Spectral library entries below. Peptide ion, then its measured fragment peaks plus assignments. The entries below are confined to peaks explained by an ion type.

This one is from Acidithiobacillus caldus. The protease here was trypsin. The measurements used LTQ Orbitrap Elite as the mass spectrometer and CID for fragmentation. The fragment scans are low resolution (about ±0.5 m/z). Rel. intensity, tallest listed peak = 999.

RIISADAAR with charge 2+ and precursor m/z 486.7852
158.1 (35) <y1-NH3>
175.1 (135) <y1>
300.2 (40) <y3-NH3>
317.2 (616) <y3>
442.3 (72) <a4>
478.1 (999) <p-H2O++>
590.4 (36) <y6>
639.4 (72) <b6-NH3>
640.4 (29) <b6-NH3 13C>
656.4 (705) <b6>
657.4 (203) <b6 13C>
703.4 (60) <y7>
727.5 (70) <b7>
728.4 (33) <b7 13C>
798.5 (102) <b8>
816.5 (108) <y8>
817.5 (31) <y8 13C>
Confidence: almost certain